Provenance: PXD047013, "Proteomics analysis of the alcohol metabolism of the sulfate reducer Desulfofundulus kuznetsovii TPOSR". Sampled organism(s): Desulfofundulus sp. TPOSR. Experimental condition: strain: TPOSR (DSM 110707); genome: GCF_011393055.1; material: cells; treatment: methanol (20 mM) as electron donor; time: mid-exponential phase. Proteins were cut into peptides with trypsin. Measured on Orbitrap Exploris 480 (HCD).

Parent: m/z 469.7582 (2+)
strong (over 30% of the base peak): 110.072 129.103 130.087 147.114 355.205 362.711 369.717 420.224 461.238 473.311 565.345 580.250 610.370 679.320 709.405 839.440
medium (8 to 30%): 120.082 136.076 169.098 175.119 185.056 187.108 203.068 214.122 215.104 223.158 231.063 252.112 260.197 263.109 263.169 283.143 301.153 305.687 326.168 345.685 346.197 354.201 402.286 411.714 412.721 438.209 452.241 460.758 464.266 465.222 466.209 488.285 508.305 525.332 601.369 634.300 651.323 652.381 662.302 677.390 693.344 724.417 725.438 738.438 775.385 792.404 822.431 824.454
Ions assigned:
y1 +K	147.114
y2 +I	260.197
y5 +GGV	473.311
y6 +H	610.370
y6(2+)	305.687
y7 +N	724.417
y7(2+)	362.711
y8 +D	839.440
y8(2+)	420.224
b2 +VD	215.104
b4 +NH	466.209
b6 +GG	580.250
b7 +V	679.320
b8 +I	792.404
y1-H2O	129.103
y1-NH3	130.087
y7-NH3(2+)	354.201
y8-NH3(2+)	411.714
b8-NH3	775.385
a2	187.108
a3	301.153
a4	438.209
a7	651.323
prec-H2O(2+)	460.758
int(GGV)	214.122
int(NH)	252.112
immonium H	110.072
Proposed sequence: VDNHGGVIK (prob. 99%)
Formula: C40H67N13O13 | Share of listed intensity explained: 58% | Backbone bonds with an ion: 7 of 8 | Measured neutral mass: 937.502 Da